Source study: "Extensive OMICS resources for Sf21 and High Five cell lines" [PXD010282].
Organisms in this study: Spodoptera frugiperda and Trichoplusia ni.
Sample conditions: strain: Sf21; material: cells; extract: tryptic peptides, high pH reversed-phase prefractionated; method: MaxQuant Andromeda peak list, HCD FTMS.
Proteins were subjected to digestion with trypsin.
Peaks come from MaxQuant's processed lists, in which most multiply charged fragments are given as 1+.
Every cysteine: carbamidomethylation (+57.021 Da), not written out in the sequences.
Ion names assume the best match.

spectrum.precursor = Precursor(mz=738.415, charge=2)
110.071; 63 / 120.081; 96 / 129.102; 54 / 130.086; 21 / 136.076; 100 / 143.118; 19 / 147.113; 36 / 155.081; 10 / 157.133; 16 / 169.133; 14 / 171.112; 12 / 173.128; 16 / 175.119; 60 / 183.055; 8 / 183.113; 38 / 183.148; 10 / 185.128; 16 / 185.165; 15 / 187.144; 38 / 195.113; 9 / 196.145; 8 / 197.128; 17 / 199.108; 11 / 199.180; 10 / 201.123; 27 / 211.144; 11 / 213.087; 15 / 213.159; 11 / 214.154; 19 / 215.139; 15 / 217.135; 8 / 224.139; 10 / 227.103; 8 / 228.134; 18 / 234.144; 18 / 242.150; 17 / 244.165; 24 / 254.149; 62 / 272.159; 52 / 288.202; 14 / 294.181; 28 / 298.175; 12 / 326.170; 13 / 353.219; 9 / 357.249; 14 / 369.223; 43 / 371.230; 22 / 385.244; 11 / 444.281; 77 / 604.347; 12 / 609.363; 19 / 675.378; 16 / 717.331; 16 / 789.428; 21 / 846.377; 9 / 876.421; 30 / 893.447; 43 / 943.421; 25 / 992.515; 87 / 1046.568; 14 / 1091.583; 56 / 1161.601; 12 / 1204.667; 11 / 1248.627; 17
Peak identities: 175.119 y1, 288.202 y2, 604.347 y5, 675.378 y6, 893.447 y7, 992.515 y8, 1091.583 y9, 1204.667 y10, 201.123 b2, 272.159 b3, 385.244 b4, 876.421 y7-NH3, 183.113 b2-H2O, 254.149 b3-H2O, 173.128 a2, 244.165 a3, 357.249 a4, 371.230 int SALV
Putative IDs:
1. ISALVVW[Dioxidation]ASTQLR | 90%
Modified residues: dioxidation on W7
Bonds covered: 9 of 12
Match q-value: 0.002
Residues whose order the peaks leave open: I1-S2, S9-Q11